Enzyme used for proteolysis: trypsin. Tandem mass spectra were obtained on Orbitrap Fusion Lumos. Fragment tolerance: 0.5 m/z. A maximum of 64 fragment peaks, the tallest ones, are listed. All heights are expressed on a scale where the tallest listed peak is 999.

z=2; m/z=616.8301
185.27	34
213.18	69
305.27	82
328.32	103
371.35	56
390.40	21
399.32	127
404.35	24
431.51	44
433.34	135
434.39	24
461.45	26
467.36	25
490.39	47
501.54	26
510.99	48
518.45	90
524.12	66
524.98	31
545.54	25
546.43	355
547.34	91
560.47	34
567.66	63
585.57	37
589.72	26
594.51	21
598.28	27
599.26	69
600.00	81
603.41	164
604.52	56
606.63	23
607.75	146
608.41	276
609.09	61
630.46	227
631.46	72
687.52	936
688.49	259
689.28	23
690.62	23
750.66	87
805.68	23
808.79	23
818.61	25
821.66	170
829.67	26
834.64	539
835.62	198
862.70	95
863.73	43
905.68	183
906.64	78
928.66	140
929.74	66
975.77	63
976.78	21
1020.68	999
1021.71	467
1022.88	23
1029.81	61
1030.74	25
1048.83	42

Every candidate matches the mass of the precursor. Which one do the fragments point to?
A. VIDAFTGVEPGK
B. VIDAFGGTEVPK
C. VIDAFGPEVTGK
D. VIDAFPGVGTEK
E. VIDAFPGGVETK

Best fit: C
b and y ions matched in the spectrum: 11 for A, 12 for B, 17 for C, 11 for D and 10 for E.

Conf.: firm, 99%
Annotated peaks:
185.27: a(2)
213.18: b(2)
305.27: y(3)
328.32: b(3)
371.35: a(4)
399.32: b(4)
404.35: y(4)
510.99: y(10)^2
518.45: a(5)
546.43: b(5)
547.34: b(5)+i
603.41: b(6)
604.52: b(6)+i
607.75: prec-18^2
630.46: y(6)
631.46: y(6)+i
687.52: y(7)
688.49: y(7)+i
829.67: b(8)
834.64: y(8)
835.62: y(8)+i
905.68: y(9)
906.64: y(9)+i
928.66: b(9)
929.74: b(9)+i
1020.68: y(10)
1021.71: y(10)+i